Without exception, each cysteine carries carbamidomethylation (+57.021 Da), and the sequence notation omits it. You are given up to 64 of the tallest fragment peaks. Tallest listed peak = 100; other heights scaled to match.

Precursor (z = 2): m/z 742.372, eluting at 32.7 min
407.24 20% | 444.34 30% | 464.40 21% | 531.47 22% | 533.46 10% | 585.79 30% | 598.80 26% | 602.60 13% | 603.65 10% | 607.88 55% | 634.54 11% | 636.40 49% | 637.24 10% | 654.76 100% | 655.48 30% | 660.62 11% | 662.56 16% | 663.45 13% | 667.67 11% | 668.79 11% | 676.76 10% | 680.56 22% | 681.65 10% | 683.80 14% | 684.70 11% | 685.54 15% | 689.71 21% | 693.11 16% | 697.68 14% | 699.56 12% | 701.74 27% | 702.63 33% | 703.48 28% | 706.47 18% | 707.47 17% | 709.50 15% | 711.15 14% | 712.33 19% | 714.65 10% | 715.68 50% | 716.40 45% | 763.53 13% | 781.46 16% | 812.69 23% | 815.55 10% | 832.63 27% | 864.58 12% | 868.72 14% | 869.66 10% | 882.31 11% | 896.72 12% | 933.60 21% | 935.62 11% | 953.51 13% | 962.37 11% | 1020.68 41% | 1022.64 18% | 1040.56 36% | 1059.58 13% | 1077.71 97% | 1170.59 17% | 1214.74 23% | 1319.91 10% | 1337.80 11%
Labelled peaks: 444.34 (y4), 531.47 (y5), 602.60 (y6), 703.48 (y7), 832.63 (y8), 933.60 (y9), 1020.68 (y10), 1077.71 (y11), 1214.74 (y12), 607.88 (y12++), 407.24 (b3), 464.40 (b4), 781.46 (b7), 953.51 (b9), 1040.56 (b10), 1337.80 (b13), 685.54 (y7-H2O), 815.55 (y8-NH3), 533.46 (b5-H2O), 763.53 (b7-H2O), 864.58 (b8-H2O), 935.62 (b9-H2O), 1022.64 (b10-H2O)
Proposed sequence: [+27.9949]-LQHGSTETASPSIK, 0.80

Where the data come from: Organisms in this study: Mus musculus and Rattus norvegicus. Experimental condition: material: brain membrane fraction; treatment: affinity purification with anti-RTN4R; method: Orbitrap Elite, CID top10. Cleavage enzyme: trypsin. Expect fragment mass errors of up to 0.5 m/z.